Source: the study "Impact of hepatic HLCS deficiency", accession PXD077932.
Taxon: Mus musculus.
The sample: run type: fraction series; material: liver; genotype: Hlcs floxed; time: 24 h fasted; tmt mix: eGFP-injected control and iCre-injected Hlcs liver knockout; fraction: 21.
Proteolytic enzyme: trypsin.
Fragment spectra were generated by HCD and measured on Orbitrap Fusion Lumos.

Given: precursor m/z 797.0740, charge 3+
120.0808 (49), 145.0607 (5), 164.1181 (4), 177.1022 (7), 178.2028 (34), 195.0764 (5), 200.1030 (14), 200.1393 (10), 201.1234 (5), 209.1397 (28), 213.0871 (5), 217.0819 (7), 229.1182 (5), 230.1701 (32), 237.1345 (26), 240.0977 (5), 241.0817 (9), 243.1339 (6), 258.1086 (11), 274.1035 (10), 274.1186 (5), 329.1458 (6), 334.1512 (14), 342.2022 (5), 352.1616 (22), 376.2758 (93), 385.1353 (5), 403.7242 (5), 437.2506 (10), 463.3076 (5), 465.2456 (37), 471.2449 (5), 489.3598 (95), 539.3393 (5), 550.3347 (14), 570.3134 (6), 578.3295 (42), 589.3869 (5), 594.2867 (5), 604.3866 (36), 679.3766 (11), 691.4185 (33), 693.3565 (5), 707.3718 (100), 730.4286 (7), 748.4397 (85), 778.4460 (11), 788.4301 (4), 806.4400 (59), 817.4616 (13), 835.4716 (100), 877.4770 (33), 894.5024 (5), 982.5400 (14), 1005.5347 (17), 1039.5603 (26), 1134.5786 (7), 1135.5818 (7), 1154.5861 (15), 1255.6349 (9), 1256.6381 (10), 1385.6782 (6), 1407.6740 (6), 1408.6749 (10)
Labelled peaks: 120.0808 imm F, 145.0607 SG internal, 200.1030 AQ internal, 201.1234 DL-CO internal, 209.1397 a2, 217.0819 TD internal, 229.1182 DL internal, 230.1701 cleaved tag, 237.1345 b2, 240.0977 QE-H2O internal, 243.1339 LE internal, 258.1086 QE internal, 274.1035 TDG internal, 329.1458 AQE internal, 334.1512 b3-H2O, 342.2022 DLL internal, 352.1616 b3, 376.2758 y1, 403.7242 b7++, 437.2506 a4, 465.2456 b4, 471.2449 DLLE internal, 489.3598 y2, 550.3347 a5, 578.3295 b5, 604.3866 y3, 679.3766 a6, 691.4185 y4, 707.3718 b6, 730.4286 y5-H2O, 748.4397 y5, 778.4460 a7, 788.4301 b7-H2O, 806.4400 b7, 817.4616 y6-H2O, 835.4716 y6, 877.4770 b8, 982.5400 y7, 1005.5347 b9, 1039.5603 y8, 1134.5786 b10, 1135.5818 b10 iso1, 1154.5861 y9, 1255.6349 y10, 1256.6381 y10 iso1, 1407.6740 b13, 1408.6749 b13 iso1
Potential peptides: {"HVDLLEVAQETDGFSGSDLK(+229.16)": 0.99}
Mods: a TMT 6/10/11-plex tag on K20; Intensity explained: 90%; Bond coverage: 18 of 19; Taxon: Mus musculus; Order not shown by the fragments: H1-V2